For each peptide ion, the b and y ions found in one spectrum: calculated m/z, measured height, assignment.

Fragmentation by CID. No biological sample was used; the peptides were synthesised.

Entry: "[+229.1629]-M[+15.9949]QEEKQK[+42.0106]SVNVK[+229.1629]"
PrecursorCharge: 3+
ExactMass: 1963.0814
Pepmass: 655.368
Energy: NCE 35
ions:
  376.276: 24  # y1
  377.206: 4  # b1
  505.264: 41  # b2
  537.329: 31  # y7^2
  595.308: 7  # b7^2
  601.377: 64  # y8^2
  634.307: 100  # b3
  665.898: 11  # y9^2
  730.420: 66  # y10^2
  794.914: 34  # b11^2
  891.444: 38  # b5
  1073.652: 2  # y7
  1330.789: 1  # y9

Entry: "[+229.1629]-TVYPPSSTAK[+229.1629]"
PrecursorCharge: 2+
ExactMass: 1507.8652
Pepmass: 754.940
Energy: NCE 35
ions:
  331.218: 12  # b1
  376.276: 7  # y1
  430.286: 29  # b2
  447.313: 4  # y2
  458.769: 10  # y7^2
  540.300: 1  # y8^2
  548.361: 4  # y3
  593.350: 69  # b3
  635.393: 4  # y4
  690.402: 5  # b4
  722.425: 24  # y5
  819.477: 13  # y6
  874.487: 2  # b6
  916.530: 100  # y7
  961.519: 1  # b7
  1062.567: 2  # b8
  1079.593: 26  # y8
  1133.604: 4  # b9
  1178.662: 7  # y9

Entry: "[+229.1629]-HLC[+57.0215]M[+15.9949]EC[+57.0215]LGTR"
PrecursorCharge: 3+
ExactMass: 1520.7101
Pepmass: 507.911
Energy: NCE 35
ions:
  320.676: 45  # b3^2
  333.188: 64  # y3
  367.229: 55  # b1
  368.176: 9  # y6^2
  394.193: 36  # b4^2
  441.694: 18  # y7^2
  446.272: 55  # y4
  458.715: 55  # b5^2
  480.313: 100  # b2
  521.709: 27  # y8^2
  538.730: 36  # b6^2
  578.251: 27  # y9^2
  595.272: 9  # b7^2
  606.303: 73  # y5
  640.344: 27  # b3
  735.345: 64  # y6
  882.381: 27  # y7

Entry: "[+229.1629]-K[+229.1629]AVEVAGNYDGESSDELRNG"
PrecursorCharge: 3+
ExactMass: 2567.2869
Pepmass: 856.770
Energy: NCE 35
ions:
  294.218: 2  # b1^2
  329.736: 6  # b2^2
  346.183: 3  # y3
  379.270: 10  # b3^2
  443.792: 48  # b4^2
  459.267: 13  # y4
  493.326: 22  # b5^2
  528.845: 33  # b6^2
  557.355: 21  # b7^2
  587.428: 4  # b1
  588.310: 22  # y5
  589.750: 4  # y11^2
  614.377: 30  # b8^2
  658.465: 4  # b2
  671.281: 1  # y12^2
  695.908: 26  # b9^2
  703.337: 6  # y6
  728.303: 2  # y13^2
  753.422: 100  # b10^2
  756.813: 2  # y14^2
  757.534: 6  # b3
  781.933: 11  # b11^2
  790.369: 10  # y7
  792.332: 4  # y15^2
  841.866: 2  # y16^2
  846.454: 7  # b12^2
  877.401: 29  # y8
  886.576: 11  # b4
  889.970: 8  # b13^2
  933.486: 3  # b14^2
  985.645: 8  # b5
  991.440: 30  # y19^2
  1006.444: 4  # y9
  1055.521: 22  # b16^2
  1056.682: 14  # b6
  1063.465: 55  # y10
  1112.063: 4  # b17^2
  1113.703: 8  # b7
  1178.492: 24  # y11
  1190.113: 3  # b18^2
  1227.746: 4  # b8
  1341.555: 8  # y12
  1455.598: 4  # y13
  1512.620: 10  # y14
  1583.657: 7  # y15
  1682.725: 2  # y16
  1811.768: 1  # y17

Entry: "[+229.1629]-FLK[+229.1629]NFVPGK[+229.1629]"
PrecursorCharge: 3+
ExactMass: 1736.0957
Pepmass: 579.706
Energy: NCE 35
ions:
  265.679: 3  # y3^2
  376.276: 9  # y1
  377.239: 4  # b1
  424.294: 7  # b3^2
  433.297: 6  # y2
  481.315: 17  # b4^2
  490.323: 3  # b2
  530.350: 100  # y3
  554.850: 59  # b5^2
  604.384: 94  # b6^2
  624.397: 5  # y7^2
  629.418: 10  # y4
  681.421: 8  # b8^2
  776.487: 2  # y5
  890.530: 2  # y6
  1207.760: 4  # b6

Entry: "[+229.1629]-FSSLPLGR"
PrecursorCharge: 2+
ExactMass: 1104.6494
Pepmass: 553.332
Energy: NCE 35
ions:
  175.119: 11  # y1
  232.140: 3  # y2
  345.224: 1  # y3
  377.239: 25  # b1
  442.277: 27  # y4
  464.271: 21  # b2
  642.393: 20  # y6
  664.387: 100  # b4
  729.425: 56  # y7
  761.440: 7  # b5
  874.524: 32  # b6
  931.545: 30  # b7